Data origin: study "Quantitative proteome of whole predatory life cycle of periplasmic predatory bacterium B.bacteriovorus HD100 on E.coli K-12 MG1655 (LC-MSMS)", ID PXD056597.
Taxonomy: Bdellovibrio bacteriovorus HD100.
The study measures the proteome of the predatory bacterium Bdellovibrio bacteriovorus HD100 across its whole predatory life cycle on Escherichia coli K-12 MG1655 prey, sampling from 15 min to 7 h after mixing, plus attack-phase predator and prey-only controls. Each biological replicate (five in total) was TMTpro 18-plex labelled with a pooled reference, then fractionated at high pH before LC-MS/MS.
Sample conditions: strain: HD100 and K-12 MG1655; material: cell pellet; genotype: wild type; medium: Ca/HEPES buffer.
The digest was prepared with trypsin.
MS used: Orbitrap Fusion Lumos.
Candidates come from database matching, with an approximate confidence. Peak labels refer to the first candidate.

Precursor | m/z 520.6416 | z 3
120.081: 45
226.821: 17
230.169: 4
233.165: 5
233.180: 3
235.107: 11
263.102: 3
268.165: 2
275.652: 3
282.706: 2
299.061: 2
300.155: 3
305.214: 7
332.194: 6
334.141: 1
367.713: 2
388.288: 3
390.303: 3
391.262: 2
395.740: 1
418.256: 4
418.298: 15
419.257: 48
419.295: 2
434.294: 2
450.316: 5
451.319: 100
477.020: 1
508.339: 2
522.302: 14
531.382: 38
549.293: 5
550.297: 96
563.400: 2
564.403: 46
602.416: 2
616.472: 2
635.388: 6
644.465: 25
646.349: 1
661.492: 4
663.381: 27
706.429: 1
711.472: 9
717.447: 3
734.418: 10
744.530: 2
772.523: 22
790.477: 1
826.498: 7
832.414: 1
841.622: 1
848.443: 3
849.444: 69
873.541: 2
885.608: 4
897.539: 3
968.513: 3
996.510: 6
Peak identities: 120.081 immonium F; 235.107 int DF-CO; 263.102 int DF; 282.706 y(2) 2+; 300.155 int LAD; 305.214 intact tag; 334.141 int ADF; 391.262 a(1); 419.257 b(1); 434.294 y(1)-NH3; 451.319 y(1); 522.302 a(2); 550.297 b(2); 564.403 y(2); 635.388 a(3); 646.349 b(3)-NH3; 663.381 b(3); 711.472 y(3); 734.418 b(4); 826.498 y(4); 832.414 b(5)-NH3; 849.444 b(5); 897.539 y(5); 968.513 a(6); 996.510 b(6)
Best match: (tmtpro)-NMLADFLK(tmtpro) (confidence 99%)
Mods: a TMTpro tag on the N-terminus and a TMTpro tag on K8
Molecular formula: C59[13C]14H120N12[15N]4O18S
Monoisotopic mass: 1558.9038 Da
Error: -0.6 ppm
Explained intensity: 73%
Measured neutral mass: 1558.903 Da
Residues whose order the peaks leave open: none